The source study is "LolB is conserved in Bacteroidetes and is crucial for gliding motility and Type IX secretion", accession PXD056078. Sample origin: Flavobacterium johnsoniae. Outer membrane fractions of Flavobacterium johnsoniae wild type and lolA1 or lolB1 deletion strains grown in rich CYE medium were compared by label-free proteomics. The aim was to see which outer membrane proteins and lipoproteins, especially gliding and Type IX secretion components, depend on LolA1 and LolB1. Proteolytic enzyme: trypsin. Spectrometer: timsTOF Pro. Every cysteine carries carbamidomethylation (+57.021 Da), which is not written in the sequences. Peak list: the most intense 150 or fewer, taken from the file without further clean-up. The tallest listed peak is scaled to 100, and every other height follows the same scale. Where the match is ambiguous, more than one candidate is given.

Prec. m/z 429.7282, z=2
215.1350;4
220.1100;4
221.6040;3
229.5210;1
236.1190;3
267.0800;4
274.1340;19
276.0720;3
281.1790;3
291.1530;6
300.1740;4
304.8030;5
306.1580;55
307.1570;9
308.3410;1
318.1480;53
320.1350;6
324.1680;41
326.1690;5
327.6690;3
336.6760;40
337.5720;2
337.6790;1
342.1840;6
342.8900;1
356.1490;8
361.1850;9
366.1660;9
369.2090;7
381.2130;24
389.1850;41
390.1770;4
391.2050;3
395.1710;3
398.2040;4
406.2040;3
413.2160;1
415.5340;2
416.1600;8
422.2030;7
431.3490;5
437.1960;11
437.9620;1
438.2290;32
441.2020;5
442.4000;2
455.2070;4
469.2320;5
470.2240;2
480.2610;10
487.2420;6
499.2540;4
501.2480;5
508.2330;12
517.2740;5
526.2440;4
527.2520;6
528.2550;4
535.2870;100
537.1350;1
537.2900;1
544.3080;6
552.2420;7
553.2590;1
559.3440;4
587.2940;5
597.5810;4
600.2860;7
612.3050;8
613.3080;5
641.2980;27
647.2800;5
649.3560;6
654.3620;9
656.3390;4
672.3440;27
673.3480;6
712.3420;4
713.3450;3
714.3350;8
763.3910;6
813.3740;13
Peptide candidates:
- SVHPGYAK | 0.99
Modified residues: none
Chemical formula: C39H59N11O11
Calculated monoisotopic mass: 857.4396 Da
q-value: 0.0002
Organism: Flavobacterium johnsoniae
Annotated peaks:
m/z 306.1580: b3-H2O
m/z 324.1680: b3
m/z 336.6760: y6++
m/z 381.2130: y3
m/z 391.2050: internal-VHPG
m/z 438.2290: y4
m/z 535.2870: y5
m/z 613.3080: a6
m/z 641.2980: b6
m/z 672.3440: y6
m/z 673.3480: y6 M+1
m/z 712.3420: b7
m/z 713.3450: b7 M+1